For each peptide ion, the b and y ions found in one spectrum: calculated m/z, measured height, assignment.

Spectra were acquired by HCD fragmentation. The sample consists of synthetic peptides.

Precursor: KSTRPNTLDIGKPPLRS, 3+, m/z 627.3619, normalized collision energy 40
106.050, 11% (y1+)
216.134, 4% (b2+)
236.648, 2% (y4++)
262.151, 3% (y2+)
285.174, 15% (y5++)
285.672, 5% (b5++)
393.217, 5% (b7++)
472.288, 29% (y4+)
473.283, 9% (b4+)
507.272, 14% (b9++)
569.341, 100% (y5+)
570.336, 25% (b5+)
684.379, 2% (b6+)
697.436, 4% (y6+)
754.457, 26% (y7+)
785.426, 4% (b7+)
867.541, 6% (y8+)
876.492, 8% (y16++)
982.568, 9% (y9+)
1013.537, 40% (b9+)
1183.643, 8% (b11+)

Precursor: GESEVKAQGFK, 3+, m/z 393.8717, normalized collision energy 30
147.113, 38% (y1+)
187.071, 66% (b2+)
274.103, 5% (b3+)
294.181, 13% (y2+)
339.700, 31% (y6++)
351.203, 29% (y3+)
389.235, 58% (y7++)
453.756, 7% (y8++)
479.261, 20% (y4+)
497.272, 86% (y9++)
550.298, 100% (y5+)
678.393, 78% (y6+)
701.346, 1% (b7+)
777.462, 50% (y7+)
829.405, 2% (b8+)
906.504, 2% (y8+)

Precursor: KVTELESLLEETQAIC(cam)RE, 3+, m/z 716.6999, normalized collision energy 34
148.060, 15% (y1+)
228.171, 5% (b2+)
289.142, 3% (y4++)
304.162, 34% (y2+)
324.660, 1% (y5++)
329.218, 6% (b3+)
350.697, 1% (b6++)
388.690, 2% (y6++)
394.213, 4% (b7++)
439.213, 3% (y7++)
450.755, 5% (b8++)
458.261, 7% (b4+)
464.192, 78% (y3+)
507.298, 4% (b9++)
571.345, 12% (b5+)
571.819, 4% (b10++)
577.276, 75% (y4+)
636.340, 3% (b11++)
648.313, 100% (y5+)
686.864, 4% (b12++)
700.388, 16% (b6+)
776.372, 46% (y6+)
786.412, 5% (b14++)
787.420, 27% (b7+)
877.420, 37% (y7+)
900.504, 44% (b8+)
1006.462, 19% (y8+)
1010.499, 2% (y17++)
1013.588, 25% (b9+)
1135.505, 16% (y9+)
1142.630, 13% (b10+)
1248.589, 3% (y10+)
1271.673, 4% (b11+)

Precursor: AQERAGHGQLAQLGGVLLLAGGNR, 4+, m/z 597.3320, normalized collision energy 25
175.119, 2% (y1+)
237.625, 1% (y5++)
289.162, 1% (y2+)
294.167, 7% (y6++)
346.183, 12% (y3+)
350.709, 5% (y7++)
403.205, 84% (y4+)
407.251, 4% (y8++)
416.546, 1% (b12+++)
454.241, 1% (b13+++)
473.248, 4% (b14+++)
474.242, 83% (y5+)
492.255, 7% (b15+++)
524.768, 1% (b10++)
525.278, 15% (b16+++)
560.286, 3% (b11++)
562.973, 31% (b17+++)
587.326, 56% (y6+)
600.667, 28% (b18+++)
624.316, 9% (b12++)
638.362, 11% (b19+++)
662.041, 3% (b20+++)
680.858, 7% (b13++)
681.048, 1% (b21+++)
700.410, 23% (y7+)
709.368, 8% (b14++)
737.879, 50% (b15++)
750.364, 1% (b7+)
787.413, 100% (b16++)
813.494, 8% (y8+)
843.955, 89% (b17++)
900.497, 50% (b18++)
935.444, 1% (b9+)
957.039, 4% (b19++)
969.584, 1% (y10+)
1119.565, 1% (b11+)

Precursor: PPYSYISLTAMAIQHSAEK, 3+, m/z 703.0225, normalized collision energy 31
147.113, 28% (y1+)
195.113, 3% (b2+)
276.155, 6% (y2+)
286.145, 3% (y5++)
347.193, 11% (y3+)
350.175, 4% (y6++)
358.176, 21% (b3+)
406.717, 19% (y7++)
434.225, 38% (y4+)
442.235, 27% (y8++)
445.208, 18% (b4+)
507.755, 24% (y9++)
543.274, 21% (y10++)
571.283, 68% (y5+)
593.798, 16% (y11++)
608.271, 31% (b5+)
693.856, 6% (y13++)
699.342, 60% (y6+)
721.356, 64% (b6+)
750.398, 3% (y14++)
808.388, 61% (b7+)
812.426, 79% (y7+)
831.930, 4% (y15++)
875.446, 20% (y16++)
880.937, 5% (b16++)
883.463, 100% (y8+)
921.472, 37% (b8+)
956.977, 6% (y17++)
980.977, 15% (b18++)
1005.504, 38% (y18++)
1014.504, 70% (y9+)
1022.519, 21% (b9+)
1085.541, 48% (y10+)
1093.556, 34% (b10+)
1186.589, 26% (y11+)
1224.597, 5% (b11+)
1295.634, 10% (b12+)

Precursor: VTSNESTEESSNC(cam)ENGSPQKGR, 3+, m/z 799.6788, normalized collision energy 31
201.123, 45% (b2+)
232.140, 20% (y2+)
360.235, 6% (y3+)
531.241, 10% (b5+)
585.347, 33% (y5+)
623.783, 9% (y11++)
667.299, 10% (y12++)
672.379, 9% (y6+)
710.815, 38% (y13++)
775.337, 30% (y14++)
839.858, 30% (y15++)
843.443, 10% (y8+)
890.382, 53% (y16++)
933.898, 100% (y17++)
998.419, 26% (y18++)
1055.441, 30% (y19++)
1098.957, 100% (y20++)
1149.480, 33% (y21++)

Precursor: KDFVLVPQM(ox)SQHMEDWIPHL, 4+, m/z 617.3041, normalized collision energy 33
132.102, 2% (y1+)
244.129, 12% (b2+)
269.161, 24% (y2+)
302.179, 1% (b5++)
351.713, 1% (b6++)
366.214, 100% (y3+)
391.198, 5% (b3+)
400.239, 1% (b7++)
479.298, 4% (y4+)
490.266, 21% (b4+)
520.747, 1% (y8++)
556.582, 1% (y13+++)
588.933, 34% (y14+++)
589.277, 33% (y9++)
603.350, 67% (b5+)
621.955, 1% (y15+++)
653.306, 1% (y10++)
665.377, 3% (y5+)
696.822, 2% (y11++)
702.419, 23% (b6+)
770.340, 5% (y12++)
780.404, 2% (y6+)
834.369, 2% (y13++)
882.895, 12% (y14++)
909.446, 2% (y7+)
927.530, 1% (b8+)
1040.487, 1% (y8+)
1177.546, 1% (y9+)

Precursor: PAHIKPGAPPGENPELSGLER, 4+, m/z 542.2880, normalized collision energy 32
169.097, 6% (b2+)
175.119, 14% (y1+)
274.171, 1% (b5++)
281.153, 3% (y5++)
290.505, 4% (b9+++)
304.162, 6% (y2+)
306.156, 13% (b3+)
322.855, 1% (b10+++)
337.695, 2% (y6++)
341.863, 1% (b11+++)
351.208, 1% (b7++)
384.877, 2% (b12+++)
386.727, 6% (b8++)
417.246, 5% (y3+)
419.240, 13% (b4+)
422.891, 4% (b13+++)
435.253, 10% (b9++)
450.743, 33% (y8++)
455.242, 3% (b14+++)
474.267, 34% (y4+)
483.780, 4% (b10++)
498.256, 1% (b15+++)
507.764, 2% (y9++)
512.290, 17% (b11++)
547.335, 4% (b5+)
561.299, 81% (y5+)
572.286, 3% (y10++)
576.812, 40% (b12++)
583.304, 1% (y17+++)
633.833, 100% (b13++)
674.383, 66% (y6+)
682.359, 2% (b14++)
697.849, 2% (y13++)
733.368, 2% (y14++)
746.881, 14% (b15++)
772.446, 13% (b8+)
803.423, 12% (b16++)
803.426, 12% (y7+)
869.499, 2% (b9+)
900.479, 7% (y8+)

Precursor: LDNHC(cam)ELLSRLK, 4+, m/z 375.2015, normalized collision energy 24
147.113, 5% (y1+)
229.118, 4% (b2+)
240.614, 1% (b4++)
252.169, 3% (y4++)
260.197, 2% (y2+)
308.711, 11% (y5++)
340.195, 1% (y8+++)
365.253, 7% (y6++)
385.150, 4% (b6++)
385.882, 6% (y9+++)
416.298, 4% (y3+)
423.896, 22% (y10+++)
429.774, 2% (y7++)
441.692, 1% (b7++)
451.231, 4% (b11+++)
462.238, 100% (y11+++)
503.330, 66% (y4+)
509.789, 12% (y8++)
578.319, 17% (y9++)
616.414, 48% (y5+)
619.801, 2% (b10++)
635.340, 4% (y10++)
729.498, 7% (y6+)
769.293, 19% (b6+)
858.541, 1% (y7+)
882.377, 1% (b7+)
1018.571, 1% (y8+)

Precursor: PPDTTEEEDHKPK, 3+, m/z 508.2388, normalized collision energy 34
147.113, 10% (y1+)
244.166, 45% (y2+)
255.163, 25% (y4++)
312.677, 6% (y5++)
372.261, 12% (y3+)
509.319, 16% (y4+)
512.235, 11% (b5+)
556.765, 13% (y9++)
607.288, 23% (y10++)
640.276, 39% (b11++)
641.278, 35% (b6+)
664.802, 16% (y11++)
688.802, 11% (b12++)
713.328, 100% (y12++)
753.389, 15% (y6+)
770.320, 14% (b7+)
882.432, 8% (y7+)
1014.390, 20% (b9+)
1112.522, 6% (y9+)

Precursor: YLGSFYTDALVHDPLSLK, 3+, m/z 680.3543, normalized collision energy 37
147.113, 20% (y1+)
260.197, 12% (y2+)
277.155, 24% (b2+)
334.176, 6% (b3+)
347.229, 19% (y3+)
405.229, 5% (y7++)
454.764, 2% (y8++)
460.313, 3% (y4+)
546.824, 3% (y10++)
557.366, 100% (y5+)
654.862, 4% (y12++)
672.393, 20% (y6+)
736.393, 4% (y13++)
809.452, 32% (y7+)
881.954, 3% (y16++)
908.520, 20% (y8+)
1021.604, 11% (y9+)
1092.641, 10% (y10+)
1207.668, 14% (y11+)
1308.716, 12% (y12+)

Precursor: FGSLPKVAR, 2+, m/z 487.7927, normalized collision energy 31
175.119, 5% (y1+)
205.097, 12% (b2+)
237.163, 1% (y4++)
246.156, 2% (y2+)
285.690, 19% (y5++)
292.129, 30% (b3+)
342.232, 4% (y6++)
345.224, 5% (y3+)
385.748, 5% (y7++)
405.213, 1% (b4+)
414.259, 14% (y8++)
473.319, 6% (y4+)
570.372, 100% (y5+)
683.456, 6% (y6+)
729.429, 1% (b7+)
770.488, 11% (y7+)
800.466, 1% (b8+)
827.510, 14% (y8+)

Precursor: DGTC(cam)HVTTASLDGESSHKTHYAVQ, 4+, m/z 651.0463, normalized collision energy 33
147.076, 100% (y1+)
173.056, 10% (b2+)
246.145, 28% (y2+)
274.103, 6% (b3+)
317.182, 4% (y3+)
335.634, 1% (b6++)
386.158, 4% (b7++)
436.682, 3% (b8++)
472.201, 1% (b9++)
480.245, 3% (y4+)
492.257, 3% (y8++)
515.717, 2% (b10++)
535.773, 4% (y9++)
571.193, 11% (b5+)
572.259, 4% (b11++)
579.289, 6% (y10++)
617.304, 6% (y5+)
643.810, 4% (y11++)
670.261, 18% (b6+)
672.321, 23% (y12++)
718.352, 5% (y6+)
723.350, 1% (y20+++)
729.834, 38% (y13++)
771.309, 11% (b7+)
776.694, 2% (y21+++)
786.376, 12% (y14++)
829.892, 17% (y15++)
846.447, 6% (y7+)
865.411, 6% (y16++)
872.357, 7% (b8+)
915.935, 4% (y17++)
943.394, 5% (b9+)
966.458, 2% (y18++)
983.506, 3% (y8+)
1030.426, 5% (b10+)

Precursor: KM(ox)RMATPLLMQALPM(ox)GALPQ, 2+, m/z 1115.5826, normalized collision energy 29
147.076, 15% (y1+)
244.129, 100% (y2+)
357.213, 13% (y3+)
634.316, 3% (b5+)
659.346, 4% (b11++)
694.864, 8% (b12++)
729.360, 27% (y7+)
735.364, 5% (b6+)
751.406, 6% (b13++)
842.444, 4% (y8+)
901.961, 7% (b16++)
937.480, 30% (b17++)
945.501, 4% (b8+)
994.022, 45% (b18++)
1058.585, 7% (b9+)
1317.684, 6% (b11+)
1388.721, 6% (b12+)
1501.805, 37% (b13+)
1987.036, 12% (b18+)